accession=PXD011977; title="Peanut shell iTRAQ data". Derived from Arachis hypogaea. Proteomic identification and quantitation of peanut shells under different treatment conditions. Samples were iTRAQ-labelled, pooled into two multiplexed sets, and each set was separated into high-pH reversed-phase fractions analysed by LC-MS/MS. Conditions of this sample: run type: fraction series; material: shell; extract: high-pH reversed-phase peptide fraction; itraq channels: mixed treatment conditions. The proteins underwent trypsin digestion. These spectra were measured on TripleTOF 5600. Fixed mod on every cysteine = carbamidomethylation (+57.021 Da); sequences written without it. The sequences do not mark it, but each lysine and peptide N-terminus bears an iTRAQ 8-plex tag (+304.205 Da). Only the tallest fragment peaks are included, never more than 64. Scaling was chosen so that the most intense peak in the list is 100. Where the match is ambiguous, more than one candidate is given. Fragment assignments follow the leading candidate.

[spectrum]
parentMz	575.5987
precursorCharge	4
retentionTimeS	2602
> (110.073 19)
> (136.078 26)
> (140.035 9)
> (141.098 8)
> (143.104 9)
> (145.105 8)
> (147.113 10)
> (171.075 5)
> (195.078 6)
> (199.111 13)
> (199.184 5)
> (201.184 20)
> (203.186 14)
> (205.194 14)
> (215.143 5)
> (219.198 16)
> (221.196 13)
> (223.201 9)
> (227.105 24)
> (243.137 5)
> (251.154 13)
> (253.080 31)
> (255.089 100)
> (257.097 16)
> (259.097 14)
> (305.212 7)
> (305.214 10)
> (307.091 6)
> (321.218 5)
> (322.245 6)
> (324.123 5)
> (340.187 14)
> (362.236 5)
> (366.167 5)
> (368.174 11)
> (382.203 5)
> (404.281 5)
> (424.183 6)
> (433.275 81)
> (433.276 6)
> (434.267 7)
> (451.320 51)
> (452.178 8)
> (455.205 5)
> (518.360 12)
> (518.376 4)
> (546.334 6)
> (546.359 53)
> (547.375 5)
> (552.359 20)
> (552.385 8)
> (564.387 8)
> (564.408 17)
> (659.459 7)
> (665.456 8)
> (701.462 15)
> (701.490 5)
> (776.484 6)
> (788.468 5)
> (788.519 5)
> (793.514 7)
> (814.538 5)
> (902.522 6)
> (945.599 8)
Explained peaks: 433.275 [b(1)]; 546.359 [b(2)]; 451.320 [y(1)]; 110.073 [immonium H]; 564.408 [y(2)]; 701.462 [y(3)]; 340.187 [int PEL]; 518.360 [a(2)]; 305.214 [cleaved tag]; 945.599 [y(5)]; 434.267 [y(8)³⁺]; 902.522 [b(5)]; 814.538 [y(4)]; 788.468 [b(4)]; 547.375 [y(2)-NH3]
Suggested sequence: QLIENPELLMLHLK
ID confidence: very high
Other contenders: nothing close
Molecular formula: C91[13C]14H179N25[15N]2O27S; Intensity explained: 35%; Cleavages seen: 10 of 13; Precursor neutral mass: 2298.366 Da